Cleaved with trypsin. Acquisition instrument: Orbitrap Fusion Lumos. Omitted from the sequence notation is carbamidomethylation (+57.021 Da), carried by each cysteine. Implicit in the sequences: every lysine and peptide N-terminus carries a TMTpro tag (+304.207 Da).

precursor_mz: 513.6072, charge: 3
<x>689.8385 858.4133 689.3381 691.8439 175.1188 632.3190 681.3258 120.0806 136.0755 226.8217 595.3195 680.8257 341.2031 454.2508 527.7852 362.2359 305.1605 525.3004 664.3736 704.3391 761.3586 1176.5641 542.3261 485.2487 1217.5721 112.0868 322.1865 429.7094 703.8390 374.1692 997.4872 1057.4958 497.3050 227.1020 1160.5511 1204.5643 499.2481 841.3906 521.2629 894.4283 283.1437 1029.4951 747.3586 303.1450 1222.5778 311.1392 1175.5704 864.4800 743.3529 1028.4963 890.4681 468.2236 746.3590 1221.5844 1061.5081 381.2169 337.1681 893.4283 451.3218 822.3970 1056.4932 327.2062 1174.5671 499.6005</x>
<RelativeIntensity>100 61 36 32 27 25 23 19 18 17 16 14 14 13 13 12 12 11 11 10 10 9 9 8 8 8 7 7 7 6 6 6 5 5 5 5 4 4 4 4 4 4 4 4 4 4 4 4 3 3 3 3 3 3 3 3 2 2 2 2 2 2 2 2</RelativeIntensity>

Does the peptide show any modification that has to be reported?
Yes, it is modified: deamidation on Q5.

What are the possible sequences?
* GYRPQ(+0.98)FYFR 0.99

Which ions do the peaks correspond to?
imm R-NH3 (112.09), imm F (120.08), imm Y (136.08), y1 (175.12), int(PQ(+0.98)) (227.10), int(FY-CO) (283.14), y2-NH3 (305.16), int(FY) (311.14), y2 (322.19), b3 2+ (341.20), b1 (362.24), int(PQ(+0.98)F) (374.17), b4-NH3 2+ (381.22), y6 2+ (429.71), b5 2+ (454.25), y3-NH3 (468.22), y3 (485.25), a2 (497.31), y7-NH3 2+ (499.25), b2 (525.30), b6 2+ (527.79), y4 (632.32), b3-NH3 (664.37), y5 (761.36), y6-NH3 (841.39), y6 (858.41), b5-NH3 (890.47), y7-NH3 (997.49), y8-NH3 (1160.55)

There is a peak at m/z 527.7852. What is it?
Ion b6 2+ is the peak at m/z 527.7852: the first 6 residues (GYRPQF), charge 2+.